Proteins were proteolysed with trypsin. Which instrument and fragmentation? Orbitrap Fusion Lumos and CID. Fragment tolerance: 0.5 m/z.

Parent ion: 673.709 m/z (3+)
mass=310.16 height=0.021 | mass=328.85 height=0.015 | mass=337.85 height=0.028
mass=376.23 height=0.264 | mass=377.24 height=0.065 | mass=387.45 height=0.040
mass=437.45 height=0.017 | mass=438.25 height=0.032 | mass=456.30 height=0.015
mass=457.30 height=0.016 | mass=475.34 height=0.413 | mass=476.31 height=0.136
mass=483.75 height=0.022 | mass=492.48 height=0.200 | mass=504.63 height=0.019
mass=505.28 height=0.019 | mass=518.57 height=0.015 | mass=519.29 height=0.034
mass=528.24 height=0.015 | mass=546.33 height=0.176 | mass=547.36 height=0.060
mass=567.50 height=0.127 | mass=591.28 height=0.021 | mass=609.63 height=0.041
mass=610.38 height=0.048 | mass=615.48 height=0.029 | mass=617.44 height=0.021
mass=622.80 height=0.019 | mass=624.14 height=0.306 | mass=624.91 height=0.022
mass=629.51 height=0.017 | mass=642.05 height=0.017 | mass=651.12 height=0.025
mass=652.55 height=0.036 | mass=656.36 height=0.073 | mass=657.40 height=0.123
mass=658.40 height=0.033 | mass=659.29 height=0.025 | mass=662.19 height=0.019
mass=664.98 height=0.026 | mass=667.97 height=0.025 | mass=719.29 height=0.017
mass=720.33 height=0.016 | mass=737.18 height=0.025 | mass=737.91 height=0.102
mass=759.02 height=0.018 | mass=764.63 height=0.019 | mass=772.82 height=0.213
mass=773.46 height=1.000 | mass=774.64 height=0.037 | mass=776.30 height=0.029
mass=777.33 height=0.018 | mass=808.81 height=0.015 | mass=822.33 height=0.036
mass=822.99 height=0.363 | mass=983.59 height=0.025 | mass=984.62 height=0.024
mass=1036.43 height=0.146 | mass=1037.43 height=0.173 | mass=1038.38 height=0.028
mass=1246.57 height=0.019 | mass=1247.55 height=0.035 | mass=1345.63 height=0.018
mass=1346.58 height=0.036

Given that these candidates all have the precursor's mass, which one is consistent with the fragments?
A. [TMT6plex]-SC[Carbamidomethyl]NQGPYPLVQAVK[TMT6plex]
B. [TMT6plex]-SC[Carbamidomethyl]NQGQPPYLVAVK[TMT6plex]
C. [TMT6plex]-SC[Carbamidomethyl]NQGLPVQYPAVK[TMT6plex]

Chosen: A ([TMT6plex]-SC[Carbamidomethyl]NQGPYPLVQAVK[TMT6plex]).

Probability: 0.99
Peak labels: [(337.85, "y4++"), (376.23, "y1"), (377.24, "y1 isotope"), (387.45, "y5++"), (475.34, "y2"), (476.31, "y2 isotope"), (492.48, "y7++"), (546.33, "y3"), (547.36, "y3 isotope"), (567.50, "b8++"), (591.28, "b3"), (624.14, "b9++"), (651.12, "y10++"), (656.36, "y4-H2O"), (657.40, "y4-NH3"), (658.40, "y4-NH3 isotope"), (719.29, "b4"), (772.82, "b12++"), (773.46, "y5"), (774.64, "y5 isotope"), (776.30, "b5"), (777.33, "b5 isotope"), (822.33, "b13++"), (983.59, "y7"), (1036.43, "b7"), (1246.57, "b9"), (1345.63, "b10")]